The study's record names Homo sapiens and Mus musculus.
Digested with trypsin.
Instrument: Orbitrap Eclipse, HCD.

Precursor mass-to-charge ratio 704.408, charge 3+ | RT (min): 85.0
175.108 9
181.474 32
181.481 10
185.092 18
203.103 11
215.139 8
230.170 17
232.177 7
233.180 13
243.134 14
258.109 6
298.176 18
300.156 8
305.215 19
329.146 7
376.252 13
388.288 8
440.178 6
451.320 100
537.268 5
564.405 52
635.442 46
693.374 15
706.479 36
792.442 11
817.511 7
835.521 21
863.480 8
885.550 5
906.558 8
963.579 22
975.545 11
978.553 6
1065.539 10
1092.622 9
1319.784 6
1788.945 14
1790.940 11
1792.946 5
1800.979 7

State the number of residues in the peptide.
Number of residues: 11.

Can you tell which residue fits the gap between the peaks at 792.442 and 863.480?
That is a gap of 71.038, so it matches alanine (A) (residue mass 71.037).

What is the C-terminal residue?
K, that is, lysine.

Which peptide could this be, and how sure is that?
[+304.2071]-ATSEVASDYK[+304.2071]K[+304.2071]
Certainty: very high

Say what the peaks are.
451.320 y1 +K[+304.2071], 1319.784 y6, 376.252 b1 +[+304.2071]-A, 693.374 b4 +TSE, 792.442 b5 +V, 863.480 b6 +A, 1065.539 b8 +SD, 300.156 int(EVA), 305.215 whole tag

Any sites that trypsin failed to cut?
Count: 1. Location: after K10.